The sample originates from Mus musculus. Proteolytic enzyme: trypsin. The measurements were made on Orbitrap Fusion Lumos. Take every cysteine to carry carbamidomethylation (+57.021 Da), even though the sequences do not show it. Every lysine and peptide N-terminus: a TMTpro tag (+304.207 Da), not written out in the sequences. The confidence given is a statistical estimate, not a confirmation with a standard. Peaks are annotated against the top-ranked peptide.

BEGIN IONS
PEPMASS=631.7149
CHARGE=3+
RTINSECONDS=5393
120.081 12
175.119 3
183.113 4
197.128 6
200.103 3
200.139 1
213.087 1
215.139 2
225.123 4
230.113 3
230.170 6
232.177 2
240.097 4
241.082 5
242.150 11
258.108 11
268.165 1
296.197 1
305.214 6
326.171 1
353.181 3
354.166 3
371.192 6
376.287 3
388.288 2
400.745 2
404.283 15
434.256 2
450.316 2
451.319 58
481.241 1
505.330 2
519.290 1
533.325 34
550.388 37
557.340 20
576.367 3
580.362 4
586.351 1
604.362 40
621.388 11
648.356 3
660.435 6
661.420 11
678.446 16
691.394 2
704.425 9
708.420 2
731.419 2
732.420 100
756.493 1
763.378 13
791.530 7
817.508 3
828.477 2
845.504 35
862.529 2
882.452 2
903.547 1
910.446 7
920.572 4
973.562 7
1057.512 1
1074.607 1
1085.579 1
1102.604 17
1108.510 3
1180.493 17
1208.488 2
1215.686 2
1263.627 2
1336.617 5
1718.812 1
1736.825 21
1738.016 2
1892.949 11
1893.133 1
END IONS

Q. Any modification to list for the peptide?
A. No modifications to list.

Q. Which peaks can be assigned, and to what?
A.
b(4) 732.420
y(1) 451.319
b(3) 604.362
y(2) 550.388
b(5) 845.504
b(2) 533.325
b(7) 1102.604
y(3) 678.446
b(1) 404.283
y(3)-17 661.420
internal-QE 258.108
internal-QL 242.150
a(4) 704.425
b(6) 973.562
y(4) 791.530
internal-LQE 371.192
y(3)-18 660.435
intact tag 305.214
internal-QE-18 240.097
y(5) 920.572
internal-LQE-18 353.181
a(1) 376.287
a(5) 817.508
internal-AQ 200.103
internal-QE-28 230.113
a(3) 576.367
a(2) 505.330
b(5)-17 828.477
b(8) 1215.686
b(3)-18 586.351
b(7)-17 1085.579
y(5)-17 903.547
p 1893.133
a(7) 1074.607

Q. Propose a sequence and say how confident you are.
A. VEAQLQELQVK, firm, 99%

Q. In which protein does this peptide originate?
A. Myosin-9 (Myh9, Q8VDD5), residues 1250 to 1260.

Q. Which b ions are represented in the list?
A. b1, b2, b3, b4, b5, b6, b7 and b8.

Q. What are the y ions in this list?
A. y1, y2, y3, y4 and y5.